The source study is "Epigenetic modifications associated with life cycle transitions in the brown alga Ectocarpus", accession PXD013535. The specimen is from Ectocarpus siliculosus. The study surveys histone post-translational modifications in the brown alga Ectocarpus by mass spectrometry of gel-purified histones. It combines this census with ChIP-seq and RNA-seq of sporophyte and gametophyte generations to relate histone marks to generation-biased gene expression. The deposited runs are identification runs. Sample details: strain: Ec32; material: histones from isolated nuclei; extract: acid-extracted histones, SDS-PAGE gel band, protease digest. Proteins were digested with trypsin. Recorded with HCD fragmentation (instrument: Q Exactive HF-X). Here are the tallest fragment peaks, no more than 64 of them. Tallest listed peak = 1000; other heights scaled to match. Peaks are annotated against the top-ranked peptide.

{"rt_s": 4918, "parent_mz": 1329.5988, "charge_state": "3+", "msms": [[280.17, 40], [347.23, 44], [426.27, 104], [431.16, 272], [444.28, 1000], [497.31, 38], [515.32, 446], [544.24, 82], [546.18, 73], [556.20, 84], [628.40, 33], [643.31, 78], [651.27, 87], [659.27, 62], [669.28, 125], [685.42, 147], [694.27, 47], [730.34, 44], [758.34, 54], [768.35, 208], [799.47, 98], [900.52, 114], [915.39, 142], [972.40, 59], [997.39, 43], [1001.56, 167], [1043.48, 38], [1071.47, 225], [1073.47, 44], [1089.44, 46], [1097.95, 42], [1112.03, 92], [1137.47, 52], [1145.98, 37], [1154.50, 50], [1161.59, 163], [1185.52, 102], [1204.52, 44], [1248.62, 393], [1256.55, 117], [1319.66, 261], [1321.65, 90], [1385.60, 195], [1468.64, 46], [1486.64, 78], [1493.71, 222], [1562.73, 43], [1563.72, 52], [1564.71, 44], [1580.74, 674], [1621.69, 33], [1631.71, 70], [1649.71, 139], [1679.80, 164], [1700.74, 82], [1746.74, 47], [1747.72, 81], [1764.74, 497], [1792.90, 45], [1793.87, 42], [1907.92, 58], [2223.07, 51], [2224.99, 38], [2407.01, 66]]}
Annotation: 347.23 [y3], 444.28 [y4], 515.32 [y5], 628.40 [y6], 685.42 [y7], 799.47 [y8], 900.52 [y9], 1001.56 [y10], 1161.59 [y11], 1248.62 [y12], 1319.66 [y13], 1493.71 [y14], 1580.74 [y15], 1679.80 [y16], 1792.90 [y17], 1907.92 [y18], 2223.07 [y21], 1112.03 [y21++], 556.20 [b5], 669.28 [b6], 768.35 [b7], 915.39 [b8], 972.40 [b9], 1071.47 [b10], 1185.52 [b11], 1256.55 [b12], 1385.60 [b13], 1486.64 [b14], 1649.71 [b15], 1764.74 [b16], 1097.95 [b20++], 1154.50 [b21++], 426.27 [y4-H2O], 497.31 [y5-H2O], 1562.73 [y15-H2O], 1563.72 [y15-NH3], 651.27 [b6-H2O], 1468.64 [b14-H2O], 1631.71 [b15-H2O], 1700.74 [b16-CH4SO], 1746.74 [b16-H2O], 1747.72 [b16-NH3], 1089.44 [b20-NH3++], 1145.98 [b21-NH3++], 1043.48 [a10], 431.16 [int DPSM], 544.24 [int PSMDL], 643.31 [int PSMDLV]
Peptide call: DDSHTIVM[+15.9949]GVNAETYDPSMDLVSC[+71.0371]ASC[+57.0215]TTNGLAPTVK (90%)
Mods: oxidation on M8, propionamide on C24 and carbamidomethylation on C27 | Theoretical neutral mass: 3985.7690 Da | Precursor error: +1.4 ppm | Matched intensity: 90% | Bond coverage: 28 of 36 | Source protein: Glyceraldehyde-3-phosphate dehydrogenase (GAP, D7FSU9) | Position in protein: 168-204 | Protein's organism: Ectocarpus siliculosus | Observed mass: 3985.775 Da